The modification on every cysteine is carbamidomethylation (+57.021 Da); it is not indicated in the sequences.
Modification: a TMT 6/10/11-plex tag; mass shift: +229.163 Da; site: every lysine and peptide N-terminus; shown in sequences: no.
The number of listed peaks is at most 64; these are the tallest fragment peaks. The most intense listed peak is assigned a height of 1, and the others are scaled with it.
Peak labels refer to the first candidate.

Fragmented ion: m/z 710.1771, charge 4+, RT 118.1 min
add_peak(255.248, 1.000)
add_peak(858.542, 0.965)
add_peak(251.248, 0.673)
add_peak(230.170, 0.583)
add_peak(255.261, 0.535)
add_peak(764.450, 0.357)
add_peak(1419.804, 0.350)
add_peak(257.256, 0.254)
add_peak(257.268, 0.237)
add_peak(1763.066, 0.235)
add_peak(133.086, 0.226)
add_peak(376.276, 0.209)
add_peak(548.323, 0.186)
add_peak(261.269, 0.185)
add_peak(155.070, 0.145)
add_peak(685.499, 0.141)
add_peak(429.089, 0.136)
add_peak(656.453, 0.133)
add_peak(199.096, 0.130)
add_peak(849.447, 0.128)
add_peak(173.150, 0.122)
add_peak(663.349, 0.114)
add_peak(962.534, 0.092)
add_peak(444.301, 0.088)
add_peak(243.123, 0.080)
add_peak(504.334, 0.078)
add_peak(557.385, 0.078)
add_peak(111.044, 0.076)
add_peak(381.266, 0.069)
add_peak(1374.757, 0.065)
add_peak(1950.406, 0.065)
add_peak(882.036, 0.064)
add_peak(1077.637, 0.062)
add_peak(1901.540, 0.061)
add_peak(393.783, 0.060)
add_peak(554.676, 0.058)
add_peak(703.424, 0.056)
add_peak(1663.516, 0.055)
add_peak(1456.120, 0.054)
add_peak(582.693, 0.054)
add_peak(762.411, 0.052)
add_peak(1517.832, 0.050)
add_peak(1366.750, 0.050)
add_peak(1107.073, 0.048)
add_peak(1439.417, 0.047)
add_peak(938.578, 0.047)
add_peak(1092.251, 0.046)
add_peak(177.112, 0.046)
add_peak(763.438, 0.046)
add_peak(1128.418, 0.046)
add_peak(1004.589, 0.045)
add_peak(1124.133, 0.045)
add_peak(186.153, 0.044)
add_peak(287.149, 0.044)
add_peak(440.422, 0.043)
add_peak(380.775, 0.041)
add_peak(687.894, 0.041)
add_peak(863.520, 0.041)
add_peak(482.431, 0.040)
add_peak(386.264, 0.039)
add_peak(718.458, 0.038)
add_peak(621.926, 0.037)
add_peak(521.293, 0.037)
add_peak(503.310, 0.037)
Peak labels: 376.276 [y1 +K], 548.323 [y3 +GD], 663.349 [y4 +D], 762.411 [y5 +V], 849.447 [y6 +S], 962.534 [y7 +I], 1374.757 [y11], 687.894 [y11^2], 858.542 [b4], 503.310 [b5^2 +F], 554.676 [b9^3], 1763.066 [b10 +T], 882.036 [b10^2], 938.578 [b11^2 +I], 230.170 [cleaved tag]
Proposed peptides:
1. KVGN[+0.9840]FTKPTTIISVDGDK - 0.95
Formula: C117[13C]16H221N25[15N]4O37 | Monoisotopic mass: 2836.6721 Da | Precursor error: +2.5 ppm | Species: Cyprinodon variegatus | Order taken from the database: K1-N4, T6-K7, P8-T9, G16-D17

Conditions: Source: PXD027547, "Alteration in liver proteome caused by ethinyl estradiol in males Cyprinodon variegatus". The specimen is from Cyprinodon variegatus. Experimental condition: run type: fraction series; material: liver; sex: male; TMT mix: 5 ethinyl estradiol 100 ng/L pools and 5 solvent control (DMSO) pools; time: 7 days exposure. The digesting enzyme was trypsin. These spectra were measured on LTQ Orbitrap Elite.